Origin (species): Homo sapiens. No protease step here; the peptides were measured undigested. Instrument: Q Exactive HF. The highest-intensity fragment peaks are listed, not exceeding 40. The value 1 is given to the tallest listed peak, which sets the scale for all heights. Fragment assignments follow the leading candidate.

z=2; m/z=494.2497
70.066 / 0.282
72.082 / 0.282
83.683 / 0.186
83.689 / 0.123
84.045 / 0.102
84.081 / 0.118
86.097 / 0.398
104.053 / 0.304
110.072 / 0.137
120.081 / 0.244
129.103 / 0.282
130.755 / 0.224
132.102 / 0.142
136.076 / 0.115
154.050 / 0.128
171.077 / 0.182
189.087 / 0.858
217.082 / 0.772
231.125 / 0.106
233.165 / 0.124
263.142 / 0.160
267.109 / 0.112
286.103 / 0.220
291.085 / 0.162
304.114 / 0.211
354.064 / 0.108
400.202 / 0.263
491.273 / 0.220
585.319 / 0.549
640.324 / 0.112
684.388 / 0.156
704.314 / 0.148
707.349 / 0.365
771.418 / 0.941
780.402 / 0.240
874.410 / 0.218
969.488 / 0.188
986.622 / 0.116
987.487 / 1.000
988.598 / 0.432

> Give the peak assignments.
- y7, 771.418
- a2, 189.087
- b2, 217.082
- y5, 585.319
- immonium L/I, 86.097
- b7-18, 707.349
- immonium M, 104.053
- immonium V, 72.082
- y3, 400.202
- b3-18, 286.103
- b3, 304.114
- y2, 263.142
- y6, 684.388
- y1, 132.102
- immonium H, 110.072
- immonium K-17, 84.081
- immonium E-18, 84.045

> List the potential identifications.
SESVGKHML
Reliability: firm, 99%

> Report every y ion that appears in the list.
y1, y2, y3, y5, y6 and y7.

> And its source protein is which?
UBX domain-containing protein 7 (UBXN7, O94888), residues 27 to 35.